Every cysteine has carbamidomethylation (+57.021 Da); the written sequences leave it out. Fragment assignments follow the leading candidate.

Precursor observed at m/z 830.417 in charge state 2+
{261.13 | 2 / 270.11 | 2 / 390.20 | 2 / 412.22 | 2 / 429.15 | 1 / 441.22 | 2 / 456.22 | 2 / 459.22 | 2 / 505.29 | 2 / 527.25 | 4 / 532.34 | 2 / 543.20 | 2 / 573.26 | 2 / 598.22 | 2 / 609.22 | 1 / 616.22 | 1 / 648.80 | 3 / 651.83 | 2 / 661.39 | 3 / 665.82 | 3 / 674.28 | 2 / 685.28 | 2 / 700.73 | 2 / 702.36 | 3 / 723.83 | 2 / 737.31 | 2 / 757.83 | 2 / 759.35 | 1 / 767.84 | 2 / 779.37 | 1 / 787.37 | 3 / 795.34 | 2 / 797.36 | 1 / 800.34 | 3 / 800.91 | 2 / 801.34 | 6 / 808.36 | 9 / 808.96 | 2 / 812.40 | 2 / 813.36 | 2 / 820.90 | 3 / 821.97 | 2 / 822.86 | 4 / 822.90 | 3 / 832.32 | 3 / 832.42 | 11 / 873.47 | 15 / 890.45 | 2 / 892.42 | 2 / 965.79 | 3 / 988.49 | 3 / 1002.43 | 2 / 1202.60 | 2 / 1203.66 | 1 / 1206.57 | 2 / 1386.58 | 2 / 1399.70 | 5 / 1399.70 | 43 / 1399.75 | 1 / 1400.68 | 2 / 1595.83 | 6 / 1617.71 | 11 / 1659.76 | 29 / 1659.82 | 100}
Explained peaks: 532.34 is y_5; 661.39 is y_6; 873.47 is y_8; 988.49 is y_9; 651.83 is y_13++; 1399.70 is y_14; 261.13 is b_2; 459.22 is b_4; 573.26 is b_6; 787.37 is b_8; 441.22 is b_4-H2O; 1659.82 is precursor; 412.22 is PTGGV internal
Call: IM[+15.9949]PTGGVDPDEASVKK (99%)
Modifications: oxidation on M2
Elemental formula: C70H118N18O26S
Calculated mass: 1658.8185 Da
Matched intensity: 52%
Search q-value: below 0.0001
Order not shown by the fragments: I1-M2, P9-D10, A12-K16

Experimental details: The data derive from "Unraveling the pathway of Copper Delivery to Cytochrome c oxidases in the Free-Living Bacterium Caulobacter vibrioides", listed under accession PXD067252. Sample origin: Caulobacter vibrioides NA1000. The sample: strain: NA1000; material: whole cells. Digested with trypsin. Analysis was carried out on timsTOF Pro.